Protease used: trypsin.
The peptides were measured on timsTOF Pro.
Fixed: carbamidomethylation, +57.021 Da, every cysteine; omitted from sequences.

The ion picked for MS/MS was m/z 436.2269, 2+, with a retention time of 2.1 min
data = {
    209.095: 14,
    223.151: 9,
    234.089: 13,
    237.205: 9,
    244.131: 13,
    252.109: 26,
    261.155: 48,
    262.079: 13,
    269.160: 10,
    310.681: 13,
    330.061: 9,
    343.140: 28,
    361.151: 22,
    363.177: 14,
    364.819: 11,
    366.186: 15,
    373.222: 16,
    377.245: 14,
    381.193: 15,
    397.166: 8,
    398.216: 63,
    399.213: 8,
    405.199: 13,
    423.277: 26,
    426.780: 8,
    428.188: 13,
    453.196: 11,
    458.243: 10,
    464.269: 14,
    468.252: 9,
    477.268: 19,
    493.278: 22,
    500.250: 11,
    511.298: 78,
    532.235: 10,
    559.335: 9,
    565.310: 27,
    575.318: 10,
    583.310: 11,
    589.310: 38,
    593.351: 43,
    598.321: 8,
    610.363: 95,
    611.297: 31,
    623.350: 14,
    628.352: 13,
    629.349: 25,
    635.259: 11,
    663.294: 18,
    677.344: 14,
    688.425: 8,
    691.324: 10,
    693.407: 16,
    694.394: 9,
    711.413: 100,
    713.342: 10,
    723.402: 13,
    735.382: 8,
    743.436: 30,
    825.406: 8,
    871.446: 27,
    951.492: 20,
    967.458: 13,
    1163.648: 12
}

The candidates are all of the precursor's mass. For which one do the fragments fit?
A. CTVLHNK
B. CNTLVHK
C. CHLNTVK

Best fit: A
A count of matched b and y ions gives 8 for A, 2 for B and 2 for C.

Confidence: 0.99
Annotated peaks:
234.089 → a2+
244.131 → y2-NH3+
252.109 → int. HN
261.155 → y2+
343.140 → b3-H2O+
361.151 → b3+
363.177 → b6++
381.193 → y3-NH3+
398.216 → y3+
511.298 → y4+
593.351 → y5-NH3+
610.363 → y5+
611.297 → b5+
693.407 → y6-H2O+
694.394 → y6-NH3+
711.413 → y6+
871.446 → precursor+